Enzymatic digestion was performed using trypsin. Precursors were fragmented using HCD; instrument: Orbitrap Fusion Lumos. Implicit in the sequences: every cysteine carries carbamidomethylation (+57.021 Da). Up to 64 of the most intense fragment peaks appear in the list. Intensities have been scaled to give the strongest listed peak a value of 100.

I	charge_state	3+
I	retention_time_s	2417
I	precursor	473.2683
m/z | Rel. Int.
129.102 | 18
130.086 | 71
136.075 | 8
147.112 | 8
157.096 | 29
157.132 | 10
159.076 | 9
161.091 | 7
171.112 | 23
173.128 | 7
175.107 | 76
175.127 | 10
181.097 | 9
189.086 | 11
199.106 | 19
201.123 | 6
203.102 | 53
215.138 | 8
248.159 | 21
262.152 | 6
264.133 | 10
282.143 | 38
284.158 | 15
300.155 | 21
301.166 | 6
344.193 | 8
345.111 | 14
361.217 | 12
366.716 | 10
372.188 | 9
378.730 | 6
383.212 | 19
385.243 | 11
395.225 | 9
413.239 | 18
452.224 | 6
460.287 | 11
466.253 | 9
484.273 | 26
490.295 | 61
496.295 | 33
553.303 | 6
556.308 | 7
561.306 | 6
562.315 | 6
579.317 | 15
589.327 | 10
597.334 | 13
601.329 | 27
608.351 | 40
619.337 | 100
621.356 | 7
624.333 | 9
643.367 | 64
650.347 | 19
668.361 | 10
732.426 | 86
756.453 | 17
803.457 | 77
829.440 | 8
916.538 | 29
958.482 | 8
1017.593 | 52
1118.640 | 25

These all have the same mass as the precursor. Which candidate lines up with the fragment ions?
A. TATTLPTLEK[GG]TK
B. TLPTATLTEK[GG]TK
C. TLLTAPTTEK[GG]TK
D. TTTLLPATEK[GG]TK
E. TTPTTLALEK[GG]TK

E fits best.

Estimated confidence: 99%
Marked peaks:
mz,ion
129.10,y1-18
130.09,y1-17
147.11,y1
171.11,internal TP-28
175.11,a2
181.10,internal TP-18
199.11,internal TP
203.10,b2
215.14,internal TL
248.16,y2
282.14,b3-18
300.16,b3
301.17,y4-18(2+)
344.19,internal K[GG]T
366.72,y5(2+)
372.19,internal EK[GG]
413.24,internal PTTL
484.27,internal PTTLA
490.30,y3
556.31,internal ALEK[GG]
601.33,y4-18
608.35,y10(2+)
619.34,y4
668.36,b7-18
732.43,y5
803.46,y6
916.54,y7
1017.59,y8
1118.64,y9
Probably mixed in: TSIFIAHR (2+, m/z 472.77): b2 189.09, y3 383.21, y4 496.30, y5 643.37, y6 756.45